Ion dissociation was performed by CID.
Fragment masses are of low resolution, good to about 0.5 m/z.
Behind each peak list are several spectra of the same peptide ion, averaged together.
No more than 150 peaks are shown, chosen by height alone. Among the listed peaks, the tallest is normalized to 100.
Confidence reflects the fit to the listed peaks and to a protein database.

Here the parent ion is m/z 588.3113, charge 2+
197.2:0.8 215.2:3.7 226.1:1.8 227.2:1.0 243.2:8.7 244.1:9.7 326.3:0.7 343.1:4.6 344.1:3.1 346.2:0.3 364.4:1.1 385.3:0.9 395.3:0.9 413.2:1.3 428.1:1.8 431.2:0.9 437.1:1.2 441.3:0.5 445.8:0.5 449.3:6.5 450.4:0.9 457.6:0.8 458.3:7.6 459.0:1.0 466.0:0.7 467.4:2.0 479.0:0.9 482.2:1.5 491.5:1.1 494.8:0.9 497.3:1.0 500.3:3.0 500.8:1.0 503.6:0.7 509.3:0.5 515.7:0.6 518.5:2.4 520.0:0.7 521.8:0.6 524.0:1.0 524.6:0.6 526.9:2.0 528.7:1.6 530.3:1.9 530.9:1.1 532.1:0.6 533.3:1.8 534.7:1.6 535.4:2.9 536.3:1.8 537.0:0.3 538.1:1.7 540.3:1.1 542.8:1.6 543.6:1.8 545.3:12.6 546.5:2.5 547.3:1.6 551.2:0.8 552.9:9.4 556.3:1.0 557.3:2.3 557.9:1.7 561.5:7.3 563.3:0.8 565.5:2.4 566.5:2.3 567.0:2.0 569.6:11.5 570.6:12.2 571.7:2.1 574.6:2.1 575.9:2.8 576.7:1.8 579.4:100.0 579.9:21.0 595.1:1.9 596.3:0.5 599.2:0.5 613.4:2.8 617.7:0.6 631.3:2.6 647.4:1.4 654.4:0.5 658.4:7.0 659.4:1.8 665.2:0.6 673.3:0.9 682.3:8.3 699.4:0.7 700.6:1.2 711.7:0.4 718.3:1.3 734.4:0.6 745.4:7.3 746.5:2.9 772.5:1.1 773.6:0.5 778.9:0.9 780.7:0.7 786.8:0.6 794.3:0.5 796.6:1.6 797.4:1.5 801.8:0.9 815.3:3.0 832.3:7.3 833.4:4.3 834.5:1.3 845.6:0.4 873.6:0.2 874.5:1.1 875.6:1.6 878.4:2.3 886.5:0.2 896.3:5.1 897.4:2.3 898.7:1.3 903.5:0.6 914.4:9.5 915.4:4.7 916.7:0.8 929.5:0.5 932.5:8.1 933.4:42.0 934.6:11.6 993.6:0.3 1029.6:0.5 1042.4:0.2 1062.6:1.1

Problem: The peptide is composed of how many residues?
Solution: The peptide has 11 residues.

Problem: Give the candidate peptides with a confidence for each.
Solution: LETSSISDVPK - confident

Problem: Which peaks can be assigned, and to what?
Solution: a2 at 215.2, b2 at 243.2, y2 at 244.1, y3 at 343.1, y4 at 458.3, y9++ at 467.4, b5-H2O at 500.3, y5 at 545.3, precursor-H2O++ at 579.4, b6-H2O at 613.4, b6 at 631.3, y6 at 658.4, y6 13C at 659.4, y7 at 745.4, y7 13C at 746.5, y8 at 832.3, b9-H2O at 914.4, b9 at 932.5, y9 at 933.4, y9 13C at 934.6